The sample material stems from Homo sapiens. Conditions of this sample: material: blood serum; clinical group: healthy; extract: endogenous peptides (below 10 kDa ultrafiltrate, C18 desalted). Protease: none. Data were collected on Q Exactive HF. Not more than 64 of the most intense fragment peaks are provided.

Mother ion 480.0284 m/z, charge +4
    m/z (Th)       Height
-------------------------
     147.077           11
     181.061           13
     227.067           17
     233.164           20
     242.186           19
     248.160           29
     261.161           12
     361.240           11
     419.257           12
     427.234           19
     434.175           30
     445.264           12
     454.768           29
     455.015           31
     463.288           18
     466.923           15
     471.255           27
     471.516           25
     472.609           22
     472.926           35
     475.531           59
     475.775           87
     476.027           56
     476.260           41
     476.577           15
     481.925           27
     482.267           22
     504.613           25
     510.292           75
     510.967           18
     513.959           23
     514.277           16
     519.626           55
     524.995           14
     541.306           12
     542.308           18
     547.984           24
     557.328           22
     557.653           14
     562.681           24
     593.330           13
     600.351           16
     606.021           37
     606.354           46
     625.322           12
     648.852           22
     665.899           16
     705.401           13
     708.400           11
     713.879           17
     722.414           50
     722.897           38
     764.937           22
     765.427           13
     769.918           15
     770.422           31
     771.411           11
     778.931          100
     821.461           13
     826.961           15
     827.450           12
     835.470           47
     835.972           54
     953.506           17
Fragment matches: y2 at 248.160, y3 at 361.240, b2 at 227.067, b9 at 953.506, b10(2+) at 541.306, b12(2+) at 648.852, b13(3+) at 481.925, b14(2+) at 778.931, b14(3+) at 519.626, b15(2+) at 835.470, b15(3+) at 557.328, b13-NH3(2+) at 713.879, b14-H2O(2+) at 769.918, b14-NH3(2+) at 770.422, b15-NH3(2+) at 826.961, prec-H2O(4+) at 475.531, prec-NH3(4+) at 475.775, prec-NH3(4+) 13C at 476.027, b15(2+) 13C at 835.972
Assignment: [Gln->pyro-Glu]-QDGGKSRLKKSQFLIKT
How sure: 90%
PTMs: cyclisation to pyroglutamate on the N-terminus; Theoretical neutral mass: 1916.0843 Da; Mass error: +0.1 ppm; Share of listed intensity explained: 41%; Backbone bonds with an ion: 7 of 16; Protein: Coagulation factor V (F5, P12259); Protein positions: 1013-1029; Organism: Homo sapiens; Order not fixed by the main ion series: Q1-D2, G3-K9, S11-Q12, K16-T17